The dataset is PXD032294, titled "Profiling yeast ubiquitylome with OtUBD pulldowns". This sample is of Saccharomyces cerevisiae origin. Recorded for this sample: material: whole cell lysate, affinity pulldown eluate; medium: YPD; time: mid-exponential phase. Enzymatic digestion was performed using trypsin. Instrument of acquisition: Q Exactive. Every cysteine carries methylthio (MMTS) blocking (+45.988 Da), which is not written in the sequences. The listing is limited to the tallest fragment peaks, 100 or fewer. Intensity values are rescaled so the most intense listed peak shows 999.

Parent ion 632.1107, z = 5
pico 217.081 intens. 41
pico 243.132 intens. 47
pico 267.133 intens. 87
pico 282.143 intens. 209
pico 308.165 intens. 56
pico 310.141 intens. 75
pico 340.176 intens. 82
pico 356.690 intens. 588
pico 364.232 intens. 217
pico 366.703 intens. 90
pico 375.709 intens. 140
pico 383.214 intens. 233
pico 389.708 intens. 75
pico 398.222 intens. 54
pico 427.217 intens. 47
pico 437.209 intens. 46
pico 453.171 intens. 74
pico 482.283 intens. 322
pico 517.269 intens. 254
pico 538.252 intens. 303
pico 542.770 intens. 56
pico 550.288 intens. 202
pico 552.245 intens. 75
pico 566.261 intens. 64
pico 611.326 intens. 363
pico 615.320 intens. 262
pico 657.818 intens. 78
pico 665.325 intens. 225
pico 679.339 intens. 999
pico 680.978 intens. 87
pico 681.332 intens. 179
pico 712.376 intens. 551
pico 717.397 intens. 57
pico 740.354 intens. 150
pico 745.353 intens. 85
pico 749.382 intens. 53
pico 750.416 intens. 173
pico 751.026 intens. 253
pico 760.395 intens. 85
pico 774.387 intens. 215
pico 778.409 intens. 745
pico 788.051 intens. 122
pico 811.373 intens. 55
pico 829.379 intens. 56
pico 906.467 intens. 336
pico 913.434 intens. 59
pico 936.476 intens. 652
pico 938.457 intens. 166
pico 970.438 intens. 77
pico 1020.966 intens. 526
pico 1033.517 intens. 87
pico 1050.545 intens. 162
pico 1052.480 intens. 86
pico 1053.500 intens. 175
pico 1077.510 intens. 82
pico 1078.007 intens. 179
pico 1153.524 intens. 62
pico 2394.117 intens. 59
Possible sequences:
1. ILHGEEVQPITDEEREKTDYYEVAHR, probability 99%
Formula: C137H210N38O48; Precursor mass error: +0.4 ppm; Explained intensity: 51%; Bond coverage: 14 of 25; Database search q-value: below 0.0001; Protein: Nuclear protein STH1/NPS1 (STH1, P32597); Position in protein: 428-453; Protein's organism: Saccharomyces cerevisiae; Measured neutral mass: 3155.517 Da
Fragment ions:
217.08 int. TD
340.18 b6 2+
364.23 b3
383.21 y3
389.71 b7 2+
427.22 int. PITD
453.17 int. HGEE
482.28 y4
611.33 y5
679.34 b6
680.98 y16 3+
750.42 a7
751.03 y18 3+
760.40 b7-H2O
774.39 y6
778.41 b7
906.47 b8
938.46 b16 2+
970.44 y15 2+
1020.97 y16 2+
1052.48 y8
1077.51 y17 2+
1078.01 y17 2+ isotope
1153.52 y9